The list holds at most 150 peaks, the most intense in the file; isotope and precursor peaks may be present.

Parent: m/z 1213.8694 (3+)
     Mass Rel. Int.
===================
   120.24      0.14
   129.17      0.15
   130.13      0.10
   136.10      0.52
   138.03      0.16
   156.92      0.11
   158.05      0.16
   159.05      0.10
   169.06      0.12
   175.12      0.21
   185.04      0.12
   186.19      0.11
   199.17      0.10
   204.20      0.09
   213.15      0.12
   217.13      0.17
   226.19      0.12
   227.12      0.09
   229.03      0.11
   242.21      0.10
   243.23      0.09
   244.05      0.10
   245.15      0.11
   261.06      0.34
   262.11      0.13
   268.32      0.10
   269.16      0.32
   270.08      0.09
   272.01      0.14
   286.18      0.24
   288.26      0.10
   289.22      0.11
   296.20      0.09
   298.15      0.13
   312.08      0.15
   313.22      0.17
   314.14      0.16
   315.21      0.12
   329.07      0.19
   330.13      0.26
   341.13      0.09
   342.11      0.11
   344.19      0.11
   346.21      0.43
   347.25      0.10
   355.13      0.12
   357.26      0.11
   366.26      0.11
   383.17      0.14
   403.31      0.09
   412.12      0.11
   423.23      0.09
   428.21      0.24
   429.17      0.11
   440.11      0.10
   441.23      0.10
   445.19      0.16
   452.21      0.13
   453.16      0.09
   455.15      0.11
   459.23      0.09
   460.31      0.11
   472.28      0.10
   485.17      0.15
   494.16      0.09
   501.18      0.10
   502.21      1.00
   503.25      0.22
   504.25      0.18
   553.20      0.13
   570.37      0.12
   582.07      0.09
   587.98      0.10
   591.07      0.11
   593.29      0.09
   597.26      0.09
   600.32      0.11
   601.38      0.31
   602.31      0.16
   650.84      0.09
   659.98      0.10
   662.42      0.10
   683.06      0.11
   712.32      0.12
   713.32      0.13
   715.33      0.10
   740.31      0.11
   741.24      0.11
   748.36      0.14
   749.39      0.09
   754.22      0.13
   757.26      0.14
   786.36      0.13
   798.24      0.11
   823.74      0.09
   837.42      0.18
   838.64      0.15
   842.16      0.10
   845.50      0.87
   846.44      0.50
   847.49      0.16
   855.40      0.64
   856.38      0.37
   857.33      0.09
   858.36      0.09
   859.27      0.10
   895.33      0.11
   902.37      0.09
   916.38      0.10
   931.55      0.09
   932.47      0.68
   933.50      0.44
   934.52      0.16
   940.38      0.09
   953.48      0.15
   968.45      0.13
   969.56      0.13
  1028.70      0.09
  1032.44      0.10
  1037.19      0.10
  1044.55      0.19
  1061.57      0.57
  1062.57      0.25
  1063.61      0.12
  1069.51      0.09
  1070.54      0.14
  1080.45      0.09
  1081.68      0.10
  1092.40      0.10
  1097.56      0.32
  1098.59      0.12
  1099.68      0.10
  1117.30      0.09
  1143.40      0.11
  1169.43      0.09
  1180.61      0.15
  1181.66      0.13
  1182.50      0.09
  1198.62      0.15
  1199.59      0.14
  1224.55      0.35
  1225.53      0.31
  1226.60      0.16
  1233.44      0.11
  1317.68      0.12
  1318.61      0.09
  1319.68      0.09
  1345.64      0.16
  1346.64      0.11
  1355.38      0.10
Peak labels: 136.10 (Imm-Y); 158.05 (y1-NH3); 175.12 (y1); 269.16 (b2-NH3); 286.18 (b2); 289.22 (y2); 346.21 (y3); 383.17 (b3); 428.21 (y4-NH3 or b7++); 445.19 (y4); 502.21 (y5); 503.25 (y5 M+1); 601.38 (y6); 602.31 (y6 M+1); 740.31 (b6); 748.36 (y7); 749.39 (y7 M+1); 837.42 (b7-H2O); 845.50 (y8); 846.44 (y8 M+1); 855.40 (b7); 856.38 (b7 M+1); 932.47 (y9); 933.50 (y9 M+1); 968.45 (b8); 1044.55 (y10-NH3); 1061.57 (y10); 1062.57 (y10 M+1); 1097.56 (b9); 1098.59 (b9 M+1); 1180.61 (b10-H2O); 1181.66 (b10-H2O M+1); 1198.62 (b10); 1199.59 (b10 M+1); 1224.55 (y11); 1225.53 (y11 M+1); 1345.64 (b11); 1346.64 (b11 M+1)
Sequence: ERPPFIDLETFNAGSDAGSDS(+79.97)EYESPFVGVGNR (confidence 40%); or ERPPFIDLETFNAGS(+79.97)DAGSDSEYESPFVGVGNR (confidence 30%); or ERPPFIDLETFNAGSDAGS(+79.97)DSEYESPFVGVGNR (confidence 25%)
Organism: Mus musculus
Observed mass: 3638.586 Da

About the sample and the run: Species sampled: Mus musculus. Acquisition was done on Orbitrap Fusion Lumos. Fragment m/z values are accurate only to about 0.5.